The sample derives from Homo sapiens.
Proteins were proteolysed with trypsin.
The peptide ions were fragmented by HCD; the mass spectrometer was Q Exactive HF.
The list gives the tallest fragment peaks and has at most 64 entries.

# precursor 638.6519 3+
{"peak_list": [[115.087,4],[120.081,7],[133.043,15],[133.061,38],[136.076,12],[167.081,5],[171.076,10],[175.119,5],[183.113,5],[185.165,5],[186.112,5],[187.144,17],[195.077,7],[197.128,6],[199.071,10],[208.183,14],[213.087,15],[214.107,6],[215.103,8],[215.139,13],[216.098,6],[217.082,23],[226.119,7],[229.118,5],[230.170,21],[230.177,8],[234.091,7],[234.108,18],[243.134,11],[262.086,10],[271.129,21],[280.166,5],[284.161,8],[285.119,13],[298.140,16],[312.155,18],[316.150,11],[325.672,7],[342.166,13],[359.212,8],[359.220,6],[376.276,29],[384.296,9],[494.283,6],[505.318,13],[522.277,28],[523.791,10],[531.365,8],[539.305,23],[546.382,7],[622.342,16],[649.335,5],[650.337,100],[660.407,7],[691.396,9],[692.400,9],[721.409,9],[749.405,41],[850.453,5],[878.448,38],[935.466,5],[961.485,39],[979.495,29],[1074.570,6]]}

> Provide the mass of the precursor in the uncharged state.
That works out to 1912.934 Da: (m/z − 1.00728) × 3.

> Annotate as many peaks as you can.
133.06 is y1 +N; 234.11 is y2 +T; 359.21 is b1 +[TMT6plex]-E; 522.28 is b2 +Y; 650.34 is b3 +Q; 749.41 is b4 +V; 878.45 is b5 +E; 979.50 is b6 +T; 216.10 is y2-H2O; 217.08 is y2-NH3; 961.49 is b6-H2O; 1074.57 is b7-H2O; 494.28 is a2; 622.34 is a3; 721.41 is a4; 850.45 is a5; 187.14 is internal TI-CO; 197.13 is internal TI-H2O; 215.10 is internal VD; 215.14 is internal TI; 229.12 is internal VE; 234.09 is internal C[Carbamidomethyl]T-CO; 262.09 is internal C[Carbamidomethyl]T; 298.14 is internal VDT-H2O; 316.15 is internal VDT; 133.04 is imm(C(cam)); 136.08 is imm(Y); 230.17 is whole tag

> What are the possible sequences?
[TMT6plex]-EYQVETIVDTLC[Carbamidomethyl]TN, 99%